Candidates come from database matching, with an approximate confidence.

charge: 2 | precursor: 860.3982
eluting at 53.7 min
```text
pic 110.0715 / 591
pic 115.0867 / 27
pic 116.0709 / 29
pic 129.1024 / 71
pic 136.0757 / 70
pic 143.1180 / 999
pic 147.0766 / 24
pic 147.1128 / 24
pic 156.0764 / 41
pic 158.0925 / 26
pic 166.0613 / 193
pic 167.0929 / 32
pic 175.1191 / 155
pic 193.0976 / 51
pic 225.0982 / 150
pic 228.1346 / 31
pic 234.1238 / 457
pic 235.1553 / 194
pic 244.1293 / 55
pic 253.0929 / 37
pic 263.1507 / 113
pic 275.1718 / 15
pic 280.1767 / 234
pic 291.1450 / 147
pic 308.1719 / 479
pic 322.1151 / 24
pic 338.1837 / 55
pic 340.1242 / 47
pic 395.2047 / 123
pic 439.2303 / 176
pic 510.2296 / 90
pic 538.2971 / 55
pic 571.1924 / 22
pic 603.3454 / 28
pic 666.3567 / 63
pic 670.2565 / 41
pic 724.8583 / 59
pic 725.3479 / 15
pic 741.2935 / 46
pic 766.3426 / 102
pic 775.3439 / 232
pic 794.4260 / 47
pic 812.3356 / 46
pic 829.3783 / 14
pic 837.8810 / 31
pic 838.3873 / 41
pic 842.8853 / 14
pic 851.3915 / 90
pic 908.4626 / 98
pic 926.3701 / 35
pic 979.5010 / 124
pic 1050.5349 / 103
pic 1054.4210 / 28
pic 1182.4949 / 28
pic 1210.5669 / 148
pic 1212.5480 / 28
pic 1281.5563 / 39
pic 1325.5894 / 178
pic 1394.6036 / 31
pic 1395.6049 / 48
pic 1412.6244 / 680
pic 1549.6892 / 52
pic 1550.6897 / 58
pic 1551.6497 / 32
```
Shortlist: {"(+57.02)-IHSDC(+57.02)AANQQVTYR": "55%"}
Precursor neutral mass: 1718.782 Da
Peak identities:
143.1180	a1
1412.6244	y12
110.0715	immonium H
308.1719	b2
280.1767	a2
775.3439	y13^2+
1325.5894	y11
439.2303	y3
175.1191	y1
225.0982	int. HS
1210.5669	y10
979.5010	y8
395.2047	b3
1050.5349	y9
766.3426	y13-H2O^2+
908.4626	y7
851.3915	prec-H2O^2+
510.2296	b4
136.0757	immonium Y
666.3567	y5
1550.6897	y13 M+1
538.2971	y4
338.1837	y2
1549.6892	y13
1395.6049	y12-NH3
794.4260	y6
340.1242	int. HSD
812.3356	b7
741.2935	b6
670.2565	b5
1281.5563	b11
926.3701	b8
1394.6036	y12-H2O
228.1346	int. QV
1054.4210	b9
1182.4949	b10
158.0925	y1-NH3
322.1151	int. HSD-H2O

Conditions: The sample comes from Homo sapiens. Tape-stripped stratum corneum; RapiGest extraction with sonication and heating, TCEP reduction, iodoacetamide alkylation, trypsin digestion, Oasis HLB desalting; label-free LC-MS/MS on Q Exactive. Proteins were digested with trypsin. Recorded with HCD fragmentation (instrument: Q Exactive).